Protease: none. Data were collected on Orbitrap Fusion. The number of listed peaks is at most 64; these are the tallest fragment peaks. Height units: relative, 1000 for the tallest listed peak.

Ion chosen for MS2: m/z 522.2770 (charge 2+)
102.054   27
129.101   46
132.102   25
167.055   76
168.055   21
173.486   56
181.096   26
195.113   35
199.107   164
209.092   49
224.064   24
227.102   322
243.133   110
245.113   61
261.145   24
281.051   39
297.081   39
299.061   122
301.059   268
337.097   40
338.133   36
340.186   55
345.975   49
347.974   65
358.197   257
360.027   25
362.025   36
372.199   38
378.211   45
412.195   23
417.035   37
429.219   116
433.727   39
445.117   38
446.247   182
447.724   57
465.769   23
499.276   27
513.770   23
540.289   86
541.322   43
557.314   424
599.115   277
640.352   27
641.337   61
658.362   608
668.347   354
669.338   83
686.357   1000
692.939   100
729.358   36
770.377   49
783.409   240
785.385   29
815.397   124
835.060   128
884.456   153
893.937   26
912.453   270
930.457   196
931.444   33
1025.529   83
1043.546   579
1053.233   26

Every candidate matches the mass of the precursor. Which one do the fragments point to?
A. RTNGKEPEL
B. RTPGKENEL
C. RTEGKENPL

Option: A; peptide: RTNGKEPEL.

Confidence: 0.99
Peak annotations: b6 at 686.357; a6 at 658.362; precursor at 1043.546; b5 at 557.314; b6-H2O at 668.347; internal EP at 227.102; b8 at 912.453; y3 at 358.197; b7 at 783.409; internal EP-CO at 199.107; a8 at 884.456; b4 at 429.219; y2-H2O at 243.133; b5-NH3 at 540.289; b8-H2O++ at 447.724; y3-H2O at 340.186; internal EP-H2O at 209.092; b3 at 372.199; immonium E at 102.054; y1 at 132.102; y2 at 261.145; b4-NH3 at 412.195